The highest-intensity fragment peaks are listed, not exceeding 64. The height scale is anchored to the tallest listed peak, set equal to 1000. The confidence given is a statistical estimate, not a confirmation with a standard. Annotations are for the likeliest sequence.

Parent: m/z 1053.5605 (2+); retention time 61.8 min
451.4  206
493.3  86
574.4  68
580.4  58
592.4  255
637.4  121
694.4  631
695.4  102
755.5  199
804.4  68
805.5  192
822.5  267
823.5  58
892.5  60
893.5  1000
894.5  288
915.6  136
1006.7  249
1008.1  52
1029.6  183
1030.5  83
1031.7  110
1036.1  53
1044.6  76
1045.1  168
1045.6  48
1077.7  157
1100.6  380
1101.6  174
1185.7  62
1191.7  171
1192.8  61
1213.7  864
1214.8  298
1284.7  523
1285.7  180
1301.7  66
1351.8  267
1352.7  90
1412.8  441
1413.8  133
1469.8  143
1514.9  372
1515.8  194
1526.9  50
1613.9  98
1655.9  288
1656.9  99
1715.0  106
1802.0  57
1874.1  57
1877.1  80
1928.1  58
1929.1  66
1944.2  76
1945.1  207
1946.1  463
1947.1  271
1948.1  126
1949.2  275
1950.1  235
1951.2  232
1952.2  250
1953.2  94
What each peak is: 893.5: y(6), 1213.7: b(8), 694.4: y(4), 1284.7: b(9), 1412.8: b(10), 1100.6: b(7), 1514.9: y(11), 1214.8: b(8)+i, 1655.9: b(13), 894.5: y(6)+i, 1351.8: y(10), 822.5: y(5), 592.4: b(3), 1006.7: y(7), 451.4: y(1), 755.5: b(4), 1515.8: y(11)+i, 805.5: y(5)-NH3, 1029.6: b(6), 1285.7: b(9)+i, 1101.6: b(7)+i, 1191.7: y(9), 1077.7: y(8), 1469.8: b(11), 915.6: b(5), 1413.8: b(10)+i, 637.4: y(3), 1715.0: y(13), 695.4: y(4)+i, 1656.9: b(13)+i, 1613.9: y(12), 1352.7: y(10)+i, 493.3: b(2), 1030.5: b(6)+i, 1044.6: precursor-H2O^2, 574.4: b(3)-H2O, 804.4: y(5)-H2O, 1185.7: a(8), 1192.8: y(9)+i, 823.5: y(5)+i, 580.4: y(2), 1526.9: b(12)
Putative IDs:
1) [+304.2071]-STVYC[+57.0215]NAIAQGGEK[+304.2071] (99%)
Modifications: a TMTpro tag on the N-terminus, carbamidomethylation on C5 and a TMTpro tag on K14 | Chemical formula: C78[13C]14H150N20[15N]4O29S | Calculated mass: 2105.1072 Da | Intensity explained: 75% | Cleavages seen: 13 of 13 | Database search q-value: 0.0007 | From protein: Aminopeptidase (ANPEP, F6VKN1) | Residues: 793-806 | Organism: Macaca mulatta

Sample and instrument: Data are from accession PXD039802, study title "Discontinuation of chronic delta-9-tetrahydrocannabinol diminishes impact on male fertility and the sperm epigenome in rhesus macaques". Organism: Macaca mulatta. Sample conditions: run type: fraction series; material: seminal fluid; mixed conditions: pre-THC, moderate THC, heavy THC and post-discontinuation samples plus pooled reference. Digestion: trypsin. The measurements were made on Orbitrap Fusion. Fragment m/z values are accurate only to about 0.5.